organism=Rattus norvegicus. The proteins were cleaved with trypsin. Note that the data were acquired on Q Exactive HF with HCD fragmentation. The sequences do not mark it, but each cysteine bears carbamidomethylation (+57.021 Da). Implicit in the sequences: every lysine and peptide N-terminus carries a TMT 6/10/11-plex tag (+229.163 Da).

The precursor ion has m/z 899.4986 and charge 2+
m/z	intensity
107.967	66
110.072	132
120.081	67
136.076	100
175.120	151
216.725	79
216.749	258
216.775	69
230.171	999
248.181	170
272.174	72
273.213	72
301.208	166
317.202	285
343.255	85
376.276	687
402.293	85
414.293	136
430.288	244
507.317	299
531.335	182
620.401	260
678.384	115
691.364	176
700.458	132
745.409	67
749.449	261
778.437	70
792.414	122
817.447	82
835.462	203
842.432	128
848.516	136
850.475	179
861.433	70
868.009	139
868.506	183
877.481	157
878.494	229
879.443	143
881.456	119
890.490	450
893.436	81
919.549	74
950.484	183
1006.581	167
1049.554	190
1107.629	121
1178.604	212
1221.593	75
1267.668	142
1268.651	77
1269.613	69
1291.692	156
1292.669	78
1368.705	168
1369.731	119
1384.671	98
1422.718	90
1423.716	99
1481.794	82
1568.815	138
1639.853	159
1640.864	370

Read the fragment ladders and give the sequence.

The precursor at m/z 899.4986, charge 2+, has a neutral mass of 1796.983 Da.

We read the y series from the C-terminus, starting from water plus a proton (19.018):
y1 376.276: +357.258 = K(+229.16)
y2 507.317: +131.041 = M
y3 620.401: +113.084 = L/I
y4 749.449: +129.048 = E
y5 848.516: +99.067 = V
y6 919.549: +71.033 = A
y7 1006.581: +87.032 = S
y8 1107.629: +101.048 = T
y9 1267.668: +160.039 = C(+57.02)
y10 1368.705: +101.037 = T
y11 1481.794: +113.089 = L/I
Last y -> MH+ (whole peptide): 316.20 = S with the terminal +229.16

b series, N-terminal end first, starting from the mass of a proton (1.007):
b1 317.202: +316.195 = S with the terminal +229.16
b2 430.288: +113.086 = L/I
b3 531.335: +101.047 = T
b4 691.364: +160.029 = C(+57.02)
b5 792.414: +101.050 = T
b6 879.443: +87.029 = S
b7 950.484: +71.041 = A
b8 1049.554: +99.070 = V
b9 1178.604: +129.050 = E
b10 1291.692: +113.088 = L/I
b11 1422.718: +131.026 = M
Between the last b ion and the whole peptide (MH+ - H2O): 357.26 = K(+229.16)

Matched to SLTCTSAVEIMK, 1796.978 Da calc. The masses do not tell L from I, so that choice is not read from the ladders.

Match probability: 99%
Identified fragments: y1+ +K 376.276, y2+ +M 507.317, y3+ +I 620.401, y4+ +E 749.449, y5+ +V 848.516, y6+ +A 919.549, y7+ +S 1006.581, y8+ +T 1107.629, y9+ +C 1267.668, y10+ +T 1368.705, y11+ +L 1481.794, b1+ +S 317.202, b2+ +L 430.288, b3+ +T 531.335, b4+ +C 691.364, b5+ +T 792.414, b6+ +S 879.443, b7+ +A 950.484, b8+ +V 1049.554, b9+ +E 1178.604, b10+ +I 1291.692, b11+ +M 1422.718, b6-H2O+ 861.433, a2+ 402.293, parent-H2O++ 890.490, tag ion 230.171, b11+ isotope 1423.716